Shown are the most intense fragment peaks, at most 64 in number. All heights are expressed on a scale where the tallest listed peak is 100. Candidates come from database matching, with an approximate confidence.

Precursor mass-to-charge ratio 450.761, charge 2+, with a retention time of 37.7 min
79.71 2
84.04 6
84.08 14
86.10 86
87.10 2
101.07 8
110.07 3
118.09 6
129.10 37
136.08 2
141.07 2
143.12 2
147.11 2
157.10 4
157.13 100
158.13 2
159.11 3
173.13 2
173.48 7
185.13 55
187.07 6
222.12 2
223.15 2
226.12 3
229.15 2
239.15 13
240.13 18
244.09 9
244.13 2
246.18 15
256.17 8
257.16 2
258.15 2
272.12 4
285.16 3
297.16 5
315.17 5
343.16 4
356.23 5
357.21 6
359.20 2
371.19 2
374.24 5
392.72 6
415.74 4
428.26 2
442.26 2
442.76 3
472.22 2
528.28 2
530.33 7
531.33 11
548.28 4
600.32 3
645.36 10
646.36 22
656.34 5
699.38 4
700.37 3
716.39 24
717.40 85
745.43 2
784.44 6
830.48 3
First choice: ALADGVQKV
Estimated confidence: 99%
Intensity explained: 63% | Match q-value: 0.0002 | Source protein: Apolipoprotein L1 (APOL1, O14791) | Position in protein: 160-168 | Species: Homo sapiens | Measured neutral mass: 899.507 Da | Residues whose order the peaks leave open: A1-L2, G5-V6
Peak labels: 157.13 -> a2 | 86.10 -> imm L/I | 185.13 -> b2 | 129.10 -> internal-GV-CO | 716.39 -> y7 | 246.18 -> y2 | 84.08 -> imm K-NH3 | 645.36 -> y6 | 244.09 -> internal-ADG | 256.17 -> b3 | 101.07 -> imm Q | 530.33 -> y5 | 84.04 -> imm Q-NH3 | 357.21 -> y3-NH3 | 187.07 -> internal-AD | 118.09 -> y1 | 356.23 -> y3-H2O | 374.24 -> y3 | 272.12 -> internal-DGV | 157.10 -> internal-GV | 343.16 -> internal-ADGV | 285.16 -> internal-GVQ | 257.16 -> internal-QK | 229.15 -> y2-NH3 | 371.19 -> b4

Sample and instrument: Sampled organism(s): Homo sapiens. The sample: run type: fraction series; strain: SK-N-MC expressing HLA-A*02:01; material: cells; health: Ewing sarcoma; treatment: interferon gamma; dose: 100 IU/mL; time: 24 h; extract: HLA class I peptides (bb7.2 immunoprecipitation); fraction: 2. Prep note: protease digestion skipped. The mass spectrometer used was Orbitrap Fusion, with HCD as the fragmentation method.